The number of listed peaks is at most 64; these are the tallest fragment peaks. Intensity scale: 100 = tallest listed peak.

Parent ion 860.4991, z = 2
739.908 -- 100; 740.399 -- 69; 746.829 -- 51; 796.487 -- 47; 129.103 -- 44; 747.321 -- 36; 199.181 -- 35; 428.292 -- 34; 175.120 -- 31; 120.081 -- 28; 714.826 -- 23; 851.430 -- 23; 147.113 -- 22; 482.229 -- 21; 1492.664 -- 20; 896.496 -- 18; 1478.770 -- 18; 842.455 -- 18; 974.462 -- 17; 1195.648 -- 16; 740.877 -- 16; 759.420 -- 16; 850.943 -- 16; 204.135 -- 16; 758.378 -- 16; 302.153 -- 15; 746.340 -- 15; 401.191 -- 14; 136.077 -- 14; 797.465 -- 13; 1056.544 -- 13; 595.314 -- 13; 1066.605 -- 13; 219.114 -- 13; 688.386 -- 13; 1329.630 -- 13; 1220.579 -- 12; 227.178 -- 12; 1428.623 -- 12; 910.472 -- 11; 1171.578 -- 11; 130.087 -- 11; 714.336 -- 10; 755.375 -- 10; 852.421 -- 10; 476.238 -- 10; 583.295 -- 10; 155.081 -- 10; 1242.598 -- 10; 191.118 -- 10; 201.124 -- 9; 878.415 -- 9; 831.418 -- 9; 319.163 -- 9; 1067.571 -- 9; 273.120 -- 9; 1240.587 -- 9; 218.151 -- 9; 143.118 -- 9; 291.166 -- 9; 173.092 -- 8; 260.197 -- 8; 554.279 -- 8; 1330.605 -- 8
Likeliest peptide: KLPSVEGLHAIVVSDR (probable, 90%)
Mods: none; Mass error: +9.1 ppm; Matched intensity: 19%; Backbone bonds with an ion: 7 of 15; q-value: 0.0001; Source protein: Ragulator complex protein LAMTOR3 (LAMTOR3, Q9UHA4); Location: 12-27; Protein's organism: Homo sapiens; Measured neutral mass: 1718.984 Da; Order not shown by the fragments: K1-L2, P3-V5, G7-L8, H9-A10, I11-V12, V13-D15
Ions assigned: 175.120 [y1], 273.120 [y2-NH3], 476.238 [y4], 688.386 [y6], 739.908 [y14²⁺], 896.496 [y8], 1066.605 [y10], 1195.648 [y11], 1478.770 [y14]
Another precursor seems to contribute: FATASADGQIYIYDGK (2+, m/z 860.42): 147.113 [y1], 204.135 [y2], 219.114 [b2], 319.163 [y3], 482.229 [y4], 595.314 [y5], 758.378 [y6], 1056.544 [y9], 1242.598 [y11], 1329.630 [y12]

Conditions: The sample analysed here came from Homo sapiens. Conditions of this sample: material: kidney biopsy, formalin-fixed paraffin-embedded; clinical group: focal segmental glomerulosclerosis (children). The peptides result from digestion with trypsin. For these measurements the instrument was Q Exactive HF and fragmentation was done by HCD.